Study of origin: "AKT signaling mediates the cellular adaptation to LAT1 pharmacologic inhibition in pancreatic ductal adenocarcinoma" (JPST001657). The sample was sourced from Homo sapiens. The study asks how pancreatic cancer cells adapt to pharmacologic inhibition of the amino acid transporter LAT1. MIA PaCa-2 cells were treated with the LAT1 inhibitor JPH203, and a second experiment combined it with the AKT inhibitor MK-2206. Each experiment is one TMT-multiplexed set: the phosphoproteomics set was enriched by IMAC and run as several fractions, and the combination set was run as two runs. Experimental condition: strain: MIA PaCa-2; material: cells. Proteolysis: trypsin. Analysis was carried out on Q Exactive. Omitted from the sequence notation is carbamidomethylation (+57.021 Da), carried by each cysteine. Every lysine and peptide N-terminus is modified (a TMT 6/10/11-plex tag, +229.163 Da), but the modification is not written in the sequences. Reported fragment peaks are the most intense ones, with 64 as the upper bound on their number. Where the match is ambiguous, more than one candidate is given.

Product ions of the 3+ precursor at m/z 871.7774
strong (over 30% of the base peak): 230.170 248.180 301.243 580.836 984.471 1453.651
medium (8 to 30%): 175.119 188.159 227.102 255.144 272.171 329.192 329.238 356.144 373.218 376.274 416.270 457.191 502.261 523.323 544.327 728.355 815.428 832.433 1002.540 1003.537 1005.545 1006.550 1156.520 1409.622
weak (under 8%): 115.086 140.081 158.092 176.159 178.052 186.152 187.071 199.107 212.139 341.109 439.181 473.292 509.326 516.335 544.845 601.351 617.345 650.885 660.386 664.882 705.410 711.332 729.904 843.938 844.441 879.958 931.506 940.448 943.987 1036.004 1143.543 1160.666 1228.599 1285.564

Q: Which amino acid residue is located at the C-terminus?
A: Arginine, i.e. R.

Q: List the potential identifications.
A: VSQGSKDPAEGDGAQPEETPR
Match confidence: 0.99

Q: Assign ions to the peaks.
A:
mz,ion
175.12,y1
272.17,y2
373.22,y3
502.26,y4
728.36,y6
984.47,y9
1156.52,y11
1285.56,y12
1453.65,y14
329.24,b1
416.27,b2
544.33,b3
601.35,b4
523.32,b6++
1160.67,b7
580.84,b7++
664.88,b9++
815.43,b12++
843.94,b13++
158.09,y1-NH3
255.14,y2-NH3
711.33,y6-NH3
301.24,a1
516.34,a3
187.07,internal-EG
199.11,internal-TP
227.10,internal-PE
356.14,internal-PEE
457.19,internal-PEET
473.29,internal-KD
617.35,internal-GSKD
230.17,whole tag
844.44,b13++ iso1

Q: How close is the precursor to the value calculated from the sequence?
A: +0.8 ppm, based on a calculated m/z of 871.7767.

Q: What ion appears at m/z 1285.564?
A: Peak at m/z 1285.564, assigned y12: the last 12 residues (EGDGAQPEETPR), charge 1+.

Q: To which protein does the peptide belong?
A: Neutral alpha-glucosidase AB (GANAB, Q14697), residues 186 to 206.